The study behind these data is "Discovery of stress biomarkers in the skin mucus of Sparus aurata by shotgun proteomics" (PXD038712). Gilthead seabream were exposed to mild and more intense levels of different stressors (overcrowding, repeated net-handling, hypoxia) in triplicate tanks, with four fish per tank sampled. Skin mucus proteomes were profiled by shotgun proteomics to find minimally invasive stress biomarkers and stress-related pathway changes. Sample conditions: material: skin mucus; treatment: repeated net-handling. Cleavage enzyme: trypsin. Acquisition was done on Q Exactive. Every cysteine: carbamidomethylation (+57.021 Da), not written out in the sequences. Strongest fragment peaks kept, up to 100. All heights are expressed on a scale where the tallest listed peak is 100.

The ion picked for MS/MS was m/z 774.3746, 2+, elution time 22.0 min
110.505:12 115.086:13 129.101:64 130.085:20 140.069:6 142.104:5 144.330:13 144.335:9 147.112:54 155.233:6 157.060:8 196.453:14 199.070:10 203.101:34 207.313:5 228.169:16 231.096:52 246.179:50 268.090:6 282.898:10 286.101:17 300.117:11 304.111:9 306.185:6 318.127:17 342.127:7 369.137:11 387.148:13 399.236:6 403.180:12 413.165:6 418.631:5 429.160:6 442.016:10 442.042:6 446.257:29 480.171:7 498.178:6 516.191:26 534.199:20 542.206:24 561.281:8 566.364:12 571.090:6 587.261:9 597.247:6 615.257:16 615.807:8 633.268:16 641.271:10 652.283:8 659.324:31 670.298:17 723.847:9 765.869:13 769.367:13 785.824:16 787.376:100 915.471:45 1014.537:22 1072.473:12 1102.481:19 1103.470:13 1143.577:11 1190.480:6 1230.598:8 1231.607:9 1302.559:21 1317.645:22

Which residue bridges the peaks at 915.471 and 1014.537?
The residue mass of valine (V) is 99.068, which matches the gap of 99.066.

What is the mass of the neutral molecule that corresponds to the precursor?
1546.735 Da = 2 × (m/z − 1.00728).

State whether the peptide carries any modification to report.
The answer is no.

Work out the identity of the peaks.
- 129.101: y(1)-H2O
- 130.085: y(1)-NH3
- 147.112: y(1)
- 203.101: a(2)
- 228.169: y(2)-H2O
- 231.096: b(2)
- 246.179: y(2)
- 286.101: int(ESS-H2O)
- 300.117: b(3)-H2O
- 304.111: int(ESS)
- 318.127: b(3)
- 342.127: int(PED)
- 387.148: b(4)-H2O
- 403.180: int(SSEV)
- 413.165: int(PEDA)
- 446.257: y(4)
- 516.191: b(5)-H2O
- 534.199: b(5)
- 542.206: int(PEDAE)
- 561.281: y(5)
- 587.261: b(11)^2
- 615.257: b(6)-H2O
- 615.807: y(11)^2
- 633.268: b(6)
- 641.271: int(PEDAEV)
- 659.324: y(12)^2
- 723.847: y(13)^2
- 769.367: y(7)-H2O
- 787.376: y(7)
- 915.471: y(8)
- 1014.537: y(9)
- 1102.481: b(10)
- 1143.577: y(10)
- 1302.559: b(12)
- 1317.645: y(12)

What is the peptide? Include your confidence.
TESSEVKPEDAEVK
Posterior probability: 99%